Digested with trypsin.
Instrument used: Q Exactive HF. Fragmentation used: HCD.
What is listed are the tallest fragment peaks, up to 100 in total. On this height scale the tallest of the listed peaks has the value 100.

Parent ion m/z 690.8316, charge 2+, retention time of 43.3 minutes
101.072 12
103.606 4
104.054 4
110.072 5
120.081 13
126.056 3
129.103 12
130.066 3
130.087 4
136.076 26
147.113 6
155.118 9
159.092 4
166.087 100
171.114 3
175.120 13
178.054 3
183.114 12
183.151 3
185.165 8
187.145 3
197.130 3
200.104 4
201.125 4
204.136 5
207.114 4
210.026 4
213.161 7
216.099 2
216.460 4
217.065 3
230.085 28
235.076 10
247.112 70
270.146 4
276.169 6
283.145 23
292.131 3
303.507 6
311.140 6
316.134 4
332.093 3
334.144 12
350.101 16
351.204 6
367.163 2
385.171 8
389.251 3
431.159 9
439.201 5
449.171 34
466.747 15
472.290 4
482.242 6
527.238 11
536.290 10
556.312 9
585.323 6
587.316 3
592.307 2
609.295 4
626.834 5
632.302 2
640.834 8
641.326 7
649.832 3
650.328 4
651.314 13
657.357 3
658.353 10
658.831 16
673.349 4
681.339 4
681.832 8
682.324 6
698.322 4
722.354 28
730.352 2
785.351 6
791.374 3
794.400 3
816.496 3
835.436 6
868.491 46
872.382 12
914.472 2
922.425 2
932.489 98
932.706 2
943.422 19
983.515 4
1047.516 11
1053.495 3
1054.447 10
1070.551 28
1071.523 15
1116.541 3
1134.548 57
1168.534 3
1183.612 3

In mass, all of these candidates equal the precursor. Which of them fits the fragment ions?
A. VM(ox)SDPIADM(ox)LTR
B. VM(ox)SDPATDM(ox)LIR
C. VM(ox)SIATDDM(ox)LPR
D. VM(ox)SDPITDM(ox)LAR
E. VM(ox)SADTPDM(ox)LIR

Pick A, VM(ox)SDPIADM(ox)LTR.

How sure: 0.99
Assigned peaks:
imm. M: 104.054
y1: 175.120
b2-CH4SO: 183.114
b2: 247.112
b3-CH4SO: 270.146
y2: 276.169
b3-H2O: 316.134
internal M(ox)SD-H2O: 332.093
b3: 334.144
internal M(ox)SD: 350.101
b4-CH4SO: 385.171
y3: 389.251
b4-H2O: 431.159
b4: 449.171
y8^2: 466.747
y4-CH4SO: 472.290
y4: 536.290
y5-CH4SO: 587.316
y5: 651.314
y6-CH4SO: 658.353
precursor-CH4SO^2: 658.831
precursor-H2O^2: 681.832
precursor-NH3^2: 682.324
y6: 722.354
b7: 730.352
y7: 835.436
y8-CH4SO: 868.491
y8-H2O: 914.472
y8: 932.489
y9-CH4SO: 983.515
y9: 1047.516
y10-CH4SO: 1070.551
y10-H2O: 1116.541
y10: 1134.548